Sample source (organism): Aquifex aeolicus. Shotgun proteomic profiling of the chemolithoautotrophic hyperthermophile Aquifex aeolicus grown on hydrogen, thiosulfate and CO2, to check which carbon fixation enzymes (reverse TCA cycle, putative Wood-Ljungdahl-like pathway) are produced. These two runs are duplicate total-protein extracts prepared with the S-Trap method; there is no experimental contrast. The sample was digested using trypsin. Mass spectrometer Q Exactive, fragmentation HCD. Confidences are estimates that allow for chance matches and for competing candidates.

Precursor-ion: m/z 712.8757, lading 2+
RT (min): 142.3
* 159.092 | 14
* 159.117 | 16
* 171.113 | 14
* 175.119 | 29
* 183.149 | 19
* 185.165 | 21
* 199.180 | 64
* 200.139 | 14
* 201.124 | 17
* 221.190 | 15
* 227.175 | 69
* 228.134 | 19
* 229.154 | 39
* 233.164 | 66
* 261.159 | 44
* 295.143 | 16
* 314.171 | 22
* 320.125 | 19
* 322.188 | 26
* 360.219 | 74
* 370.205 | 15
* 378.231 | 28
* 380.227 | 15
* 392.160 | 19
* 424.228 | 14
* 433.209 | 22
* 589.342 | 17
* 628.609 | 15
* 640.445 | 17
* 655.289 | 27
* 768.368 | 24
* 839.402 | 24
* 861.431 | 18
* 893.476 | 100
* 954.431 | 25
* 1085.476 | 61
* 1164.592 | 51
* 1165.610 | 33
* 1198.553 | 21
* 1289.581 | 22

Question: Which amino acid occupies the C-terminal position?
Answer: The residue is arginine (R).

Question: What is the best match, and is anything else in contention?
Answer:
- LLIMDALSMDFR: 0.90

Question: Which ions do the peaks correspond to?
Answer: 175.12 y1 | 199.18 a2 | 227.18 b2 | 322.19 y2 | 655.29 y5 | 768.37 y6 | 839.40 y7 | 954.43 y8 | 1085.48 y9 | 1198.55 y10

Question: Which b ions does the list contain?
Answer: b2.

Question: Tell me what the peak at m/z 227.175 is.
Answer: What appears at m/z 227.175 is b2, namely the first 2 residues (LL), charge 1+.

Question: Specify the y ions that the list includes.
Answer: y1, y2, y5, y6, y7, y8, y9 and y10.

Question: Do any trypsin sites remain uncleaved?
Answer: Missed sites: 0.